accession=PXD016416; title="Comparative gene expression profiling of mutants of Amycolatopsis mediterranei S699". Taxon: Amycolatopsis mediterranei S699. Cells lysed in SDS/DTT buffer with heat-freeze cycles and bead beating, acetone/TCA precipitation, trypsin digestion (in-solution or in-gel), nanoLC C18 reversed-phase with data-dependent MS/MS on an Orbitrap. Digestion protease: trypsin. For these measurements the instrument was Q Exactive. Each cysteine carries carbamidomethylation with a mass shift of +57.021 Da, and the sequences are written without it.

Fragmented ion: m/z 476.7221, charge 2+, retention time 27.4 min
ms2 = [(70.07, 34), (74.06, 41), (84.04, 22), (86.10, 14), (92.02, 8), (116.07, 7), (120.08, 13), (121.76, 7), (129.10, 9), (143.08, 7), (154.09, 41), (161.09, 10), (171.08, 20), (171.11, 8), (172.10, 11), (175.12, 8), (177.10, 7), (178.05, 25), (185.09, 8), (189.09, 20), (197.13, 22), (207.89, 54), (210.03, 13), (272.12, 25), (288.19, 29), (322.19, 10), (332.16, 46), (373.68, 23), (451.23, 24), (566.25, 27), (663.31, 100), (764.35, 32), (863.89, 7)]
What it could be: {"STTPDEFR": 0.99}
Modifications: none | Precursor mass error: -0.1 ppm | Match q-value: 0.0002 | Protein: DNA polymerase I (polA, A0A9R0P256) | Position in protein: 99-106 | Species: Amycolatopsis mediterranei | Order not shown by the fragments: S1-T2, P4-D5
Peak assignments:
ion	m/z
immonium P	70.07
immonium T	74.06
immonium E-H2O	84.04
immonium F	120.08
a2	161.09
b2-H2O	171.08
y1	175.12
b2	189.09
b3-H2O	272.12
y2	322.19
y5++	332.16
y6-H2O++	373.68
y3	451.23
y5	663.31
y6	764.35